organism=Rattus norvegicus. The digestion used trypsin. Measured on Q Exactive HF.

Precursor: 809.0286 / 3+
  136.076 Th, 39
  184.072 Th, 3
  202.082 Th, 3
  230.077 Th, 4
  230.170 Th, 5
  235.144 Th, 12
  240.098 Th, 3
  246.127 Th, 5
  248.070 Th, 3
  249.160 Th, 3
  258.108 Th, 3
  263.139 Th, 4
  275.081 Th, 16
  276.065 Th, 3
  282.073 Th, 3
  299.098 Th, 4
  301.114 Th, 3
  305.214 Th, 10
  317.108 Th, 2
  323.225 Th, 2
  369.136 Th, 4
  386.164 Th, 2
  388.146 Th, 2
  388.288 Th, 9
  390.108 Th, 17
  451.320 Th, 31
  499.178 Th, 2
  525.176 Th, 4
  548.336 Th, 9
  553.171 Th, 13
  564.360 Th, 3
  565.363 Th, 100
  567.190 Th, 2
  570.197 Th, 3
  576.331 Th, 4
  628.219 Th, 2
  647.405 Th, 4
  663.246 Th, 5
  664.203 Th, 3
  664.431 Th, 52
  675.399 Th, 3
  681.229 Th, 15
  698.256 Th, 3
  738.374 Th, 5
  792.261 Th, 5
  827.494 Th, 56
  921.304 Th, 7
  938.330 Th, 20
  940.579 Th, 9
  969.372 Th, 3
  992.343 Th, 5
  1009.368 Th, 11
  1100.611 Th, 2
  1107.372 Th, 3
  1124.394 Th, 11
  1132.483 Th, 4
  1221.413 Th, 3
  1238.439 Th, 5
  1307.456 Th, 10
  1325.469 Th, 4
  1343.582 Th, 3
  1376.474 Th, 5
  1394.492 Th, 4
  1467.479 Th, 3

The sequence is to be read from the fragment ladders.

The precursor at m/z 809.0286, charge 3+, has a neutral mass of 2424.064 Da.

y series, read from the C-terminus, starting from water plus a proton (19.018):
y1 451.320: +432.302 = K(+304.21)
y2 565.363: +114.043 = N
y3 664.431: +99.068 = V
y4 827.494: +163.063 = Y
y5 940.579: +113.085 = L/I
y6 1100.611: +160.032 = C(+57.02)
Gap from the last y ion to MH+: 1324.46 = a stretch that the mass alone does not identify

b series from the N-terminal end, starting value H+ (1.007):
b2 275.081: +274.074 = possibly C(+57.02) + N (order not shown)
b3 390.108: +115.027 = D
b4 553.171: +163.063 = Y
b5 681.229: +128.058 = Q
b7 938.330: +257.101 = possibly A + W, or C(+57.02) + P, or E + Q (order not shown)
b8 1009.368: +71.038 = A
b9 1124.394: +115.026 = D
b10 1238.439: +114.045 = N
b11 1325.469: +87.030 = S

That gives [274.074]DYQ[257.101]ADNSC(+57.02)LYVNK(+304.21); these steps do not settle the rest. L is written for L/I.

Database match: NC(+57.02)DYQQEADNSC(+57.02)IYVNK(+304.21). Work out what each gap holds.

274.074 = NC(+57.02) (calculated 274.074)
257.101 = QE (calculated 257.101)
Total: 2424.065 Da calculated, 2424.064 Da from the precursor.

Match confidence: very high, 99%
Assigned peaks: 451.32 [y1], 565.36 [y2], 664.43 [y3], 827.49 [y4], 940.58 [y5], 1100.61 [y6], 275.08 [b2], 390.11 [b3], 553.17 [b4], 681.23 [b5], 938.33 [b7], 1009.37 [b8], 1124.39 [b9], 1238.44 [b10], 1325.47 [b11], 548.34 [y2-NH3], 647.41 [y3-NH3], 664.20 [b5-NH3], 792.26 [b6-NH3], 921.30 [b7-NH3], 992.34 [b8-NH3], 1107.37 [b9-NH3], 1221.41 [b10-NH3], 1307.46 [b11-H2O], 1467.48 [b12-H2O], 525.18 [a4], 184.07 [internal-NS-H2O], 202.08 [internal-NS], 230.08 [internal-DN], 235.14 [internal-YV-CO], 240.10 [internal-QE-H2O], 248.07 [internal-SC(+57.02)], 258.11 [internal-QE], 263.14 [internal-YV], 276.07 [internal-C(+57.02)D], 299.10 [internal-DNS-H2O], 301.11 [internal-ADN], 317.11 [internal-DNS], 386.16 [internal-QQE], 388.15 [internal-ADNS], 567.19 [internal-C(+57.02)DYQ], 136.08 [imm(Y)], 305.21 [whole tag]